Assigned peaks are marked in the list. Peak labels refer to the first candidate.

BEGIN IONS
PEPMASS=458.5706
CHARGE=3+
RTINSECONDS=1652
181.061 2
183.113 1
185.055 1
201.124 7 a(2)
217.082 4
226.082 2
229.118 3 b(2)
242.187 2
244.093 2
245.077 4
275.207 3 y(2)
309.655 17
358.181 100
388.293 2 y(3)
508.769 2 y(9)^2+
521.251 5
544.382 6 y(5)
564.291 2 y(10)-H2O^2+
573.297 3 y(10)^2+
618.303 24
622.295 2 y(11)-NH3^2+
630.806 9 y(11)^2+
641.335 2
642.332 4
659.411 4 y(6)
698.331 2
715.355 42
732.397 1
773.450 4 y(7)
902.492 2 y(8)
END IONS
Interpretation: IDENENN[+0.9840]GVLKK, 98%
Modifications: deamidation on N7
Elemental formula: C57H96N16O23
Monoisotopic mass: 1372.6834 Da
Error: +4.8 ppm
Explained intensity: 19%
Backbone bonds with an ion: 9 of 11
Protein's organism: Homo sapiens
Observed mass: 1372.690 Da

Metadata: The sample material stems from Homo sapiens. The digestion used trypsin. Precursor fragmentation: HCD.